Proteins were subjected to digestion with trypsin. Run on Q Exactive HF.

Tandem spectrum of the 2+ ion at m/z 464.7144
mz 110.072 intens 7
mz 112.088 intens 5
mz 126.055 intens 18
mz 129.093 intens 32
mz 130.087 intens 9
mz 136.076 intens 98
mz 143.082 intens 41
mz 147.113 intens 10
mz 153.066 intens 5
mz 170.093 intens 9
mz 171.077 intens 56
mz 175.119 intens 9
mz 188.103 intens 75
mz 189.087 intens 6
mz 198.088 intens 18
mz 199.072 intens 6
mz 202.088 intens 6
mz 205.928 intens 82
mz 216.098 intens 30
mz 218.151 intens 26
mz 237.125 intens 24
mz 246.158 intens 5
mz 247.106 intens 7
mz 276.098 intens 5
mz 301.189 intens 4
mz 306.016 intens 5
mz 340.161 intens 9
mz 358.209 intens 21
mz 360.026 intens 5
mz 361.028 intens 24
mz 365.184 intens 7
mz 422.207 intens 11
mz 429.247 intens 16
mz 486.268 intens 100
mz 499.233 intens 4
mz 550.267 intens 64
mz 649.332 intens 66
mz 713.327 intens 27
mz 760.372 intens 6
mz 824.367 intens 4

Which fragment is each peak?
130.087 (y1-17), 136.076 (Y immonium), 147.113 (y1), 188.103 (a2), 198.088 (b2-18), 199.072 (b2-17), 216.098 (b2), 218.151 (y2), 301.189 (y3-64), 358.209 (y4-64), 365.184 (y3), 422.207 (y4), 429.247 (y5-64), 486.268 (y6-64), 550.267 (y6), 649.332 (y7-64), 713.327 (y7)

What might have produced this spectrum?
1. NTYGAGM(ox)AK (99%)